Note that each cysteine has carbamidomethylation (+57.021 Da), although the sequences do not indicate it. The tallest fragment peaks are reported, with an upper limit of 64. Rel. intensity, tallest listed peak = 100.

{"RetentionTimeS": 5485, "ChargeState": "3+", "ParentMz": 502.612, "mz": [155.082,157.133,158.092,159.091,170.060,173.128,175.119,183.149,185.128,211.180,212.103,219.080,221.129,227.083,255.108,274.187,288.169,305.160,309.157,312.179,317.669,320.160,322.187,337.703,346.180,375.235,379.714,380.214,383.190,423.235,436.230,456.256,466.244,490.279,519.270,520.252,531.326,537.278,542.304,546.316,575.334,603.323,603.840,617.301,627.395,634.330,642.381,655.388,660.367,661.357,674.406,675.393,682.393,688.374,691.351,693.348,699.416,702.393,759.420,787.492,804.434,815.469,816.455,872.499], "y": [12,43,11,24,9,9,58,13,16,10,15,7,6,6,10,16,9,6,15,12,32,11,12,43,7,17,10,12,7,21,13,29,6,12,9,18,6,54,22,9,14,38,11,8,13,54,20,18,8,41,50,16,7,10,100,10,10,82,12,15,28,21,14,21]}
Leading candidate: AIDRFVIGPNTFR, 99%
PTMs: none; Elemental formula: C69H108N20O18; Calculated mass: 1504.8150 Da; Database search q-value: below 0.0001; Stretches of unproven order: A1-I2
Assigned peaks:
ion	m/z
int. GP	155.08
a2	157.13
y1-NH3	158.09
y1	175.12
b2	185.13
int. PN	212.10
y2-NH3	305.16
y5-NH3++	309.16
y5++	317.67
y2	322.19
y6++	346.18
y3	423.24
b4	456.26
y4-H2O	519.27
y4-NH3	520.25
y4	537.28
b10++	542.30
a5	575.33
b5	603.32
y10++	603.84
y5-NH3	617.30
y5	634.33
y11++	661.36
y6	691.35
b6	702.39
y7	804.43
b7	815.47
b8	872.50

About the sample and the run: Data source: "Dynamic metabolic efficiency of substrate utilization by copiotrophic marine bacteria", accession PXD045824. The study covers Alteromonas macleodii and Ruegeria pomeroyi DSS-3. The sample: strain: DSS-3; material: cells; medium: glucose + acetate. Peptides were produced with trypsin as the protease. Instrument used: Orbitrap Fusion.